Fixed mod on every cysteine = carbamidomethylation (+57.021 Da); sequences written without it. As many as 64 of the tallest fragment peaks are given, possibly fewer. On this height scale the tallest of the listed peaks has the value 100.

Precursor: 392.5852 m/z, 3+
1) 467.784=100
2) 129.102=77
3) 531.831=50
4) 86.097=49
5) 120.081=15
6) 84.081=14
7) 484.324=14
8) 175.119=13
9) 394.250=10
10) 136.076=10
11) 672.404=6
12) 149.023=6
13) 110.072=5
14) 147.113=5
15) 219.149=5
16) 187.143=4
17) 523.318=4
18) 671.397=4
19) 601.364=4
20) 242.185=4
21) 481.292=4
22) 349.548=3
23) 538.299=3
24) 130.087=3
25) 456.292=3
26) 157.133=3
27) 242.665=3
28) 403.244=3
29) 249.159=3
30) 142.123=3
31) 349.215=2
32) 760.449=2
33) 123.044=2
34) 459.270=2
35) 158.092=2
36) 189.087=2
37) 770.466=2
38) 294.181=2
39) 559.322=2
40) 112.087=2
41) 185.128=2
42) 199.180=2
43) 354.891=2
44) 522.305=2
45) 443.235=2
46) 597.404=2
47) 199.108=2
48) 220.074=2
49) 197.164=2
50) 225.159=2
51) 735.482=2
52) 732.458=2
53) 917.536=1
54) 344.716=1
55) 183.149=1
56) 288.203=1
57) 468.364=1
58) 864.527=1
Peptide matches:
1. LKFVRPIFR (prob. 0.99)
Mods: none | Elemental formula: C58H94N16O10 | Theoretical neutral mass: 1174.7339 Da | Cleavages seen: 5 of 8 | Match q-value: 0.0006 | Neutral mass: 1174.734 Da | Residues the ladder does not order: R5-F8
Annotation: 467.784 [y7 2+], 531.831 [y8 2+], 86.097 [Imm-L/I], 120.081 [Imm-F], 84.081 [Imm-K-NH3], 175.119 [y1], 394.250 [y6 2+], 523.318 [y8-NH3 2+], 671.397 [y5-NH3], 242.185 [b2], 403.244 [internal FVR], 459.270 [y7-NH3 2+], 158.092 [y1-NH3], 770.466 [y6-NH3], 112.087 [Imm-R-NH3], 354.891 [y8 3+], 225.159 [b2-NH3], 917.536 [y7-NH3], 344.716 [y5 2+]

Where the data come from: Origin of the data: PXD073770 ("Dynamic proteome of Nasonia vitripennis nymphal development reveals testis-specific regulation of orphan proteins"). Source species: Nasonia vitripennis. For digestion, trypsin was used. Data were collected on Q Exactive HF.